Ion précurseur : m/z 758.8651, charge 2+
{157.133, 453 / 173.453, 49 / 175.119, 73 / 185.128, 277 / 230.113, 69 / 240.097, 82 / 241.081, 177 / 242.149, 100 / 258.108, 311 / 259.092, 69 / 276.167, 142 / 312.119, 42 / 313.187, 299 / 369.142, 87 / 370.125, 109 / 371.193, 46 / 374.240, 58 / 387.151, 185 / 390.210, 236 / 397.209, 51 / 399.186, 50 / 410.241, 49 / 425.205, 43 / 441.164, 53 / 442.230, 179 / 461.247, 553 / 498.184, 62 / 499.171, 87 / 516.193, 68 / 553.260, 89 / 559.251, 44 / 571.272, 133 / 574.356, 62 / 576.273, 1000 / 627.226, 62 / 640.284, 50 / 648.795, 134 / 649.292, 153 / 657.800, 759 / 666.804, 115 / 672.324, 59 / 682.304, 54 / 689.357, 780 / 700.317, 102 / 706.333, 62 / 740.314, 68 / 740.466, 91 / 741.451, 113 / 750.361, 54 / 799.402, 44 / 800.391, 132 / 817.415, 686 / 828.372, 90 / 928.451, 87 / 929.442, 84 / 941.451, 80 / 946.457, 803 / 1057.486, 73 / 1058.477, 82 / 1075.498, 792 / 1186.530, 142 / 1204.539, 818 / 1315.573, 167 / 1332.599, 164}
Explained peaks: 576.27 = y5 | 1204.54 = y10 | 946.46 = y8 | 1075.50 = y9 | 689.36 = y6 | 657.80 = y11-H2O++ | 817.42 = y7 | 461.25 = y4 | 157.13 = a2 | 258.11 = int(QE) | 313.19 = b3 | 185.13 = b2 | 390.21 = y3 | 387.15 = int(QEE) | 442.23 = b4 | 241.08 = int(EE-H2O) | 1315.57 = y11-NH3 | 1332.60 = y11 | 1186.53 = y10-H2O | 276.17 = y2 | 571.27 = b5 | 800.39 = y7-NH3 | 666.80 = y11++ | 700.32 = b6 | 242.15 = int(LQ) | 828.37 = b7 | 553.26 = b5-H2O | 369.14 = int(QEE-H2O) | 928.45 = y8-H2O | 1058.48 = y9-NH3 | 240.10 = int(QE-H2O) | 941.45 = b8 | 1057.49 = y9-H2O | 175.12 = y1 | 230.11 = int(QE-CO) | 259.09 = int(EE) | 516.19 = int(QEEE) | 672.32 = y6-NH3 | 682.30 = b6-H2O | 371.19 = int(LQE) | 559.25 = y5-NH3 | 799.40 = y7-H2O | 425.21 = b4-NH3
Rank 1: ALQEEEQLDANTR - high, 99%
PTMs: none
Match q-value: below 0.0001
Source protein: Aminoglycoside phosphotransferase domain-containing protein (CLOSTASPAR_00705, C0CUL3)
Protein positions: 120-132
Protein's organism: [Clostridium] asparagiforme
Neutral mass: 1515.716 Da
Residues whose order the peaks leave open: A1-L2

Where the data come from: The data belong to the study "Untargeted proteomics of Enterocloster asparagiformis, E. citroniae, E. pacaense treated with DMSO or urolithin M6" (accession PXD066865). Sample details: material: cell lysate; treatment: vehicle (DMSO); time: 4 h. Proteins were subjected to digestion with trypsin. Data acquired on Orbitrap Fusion.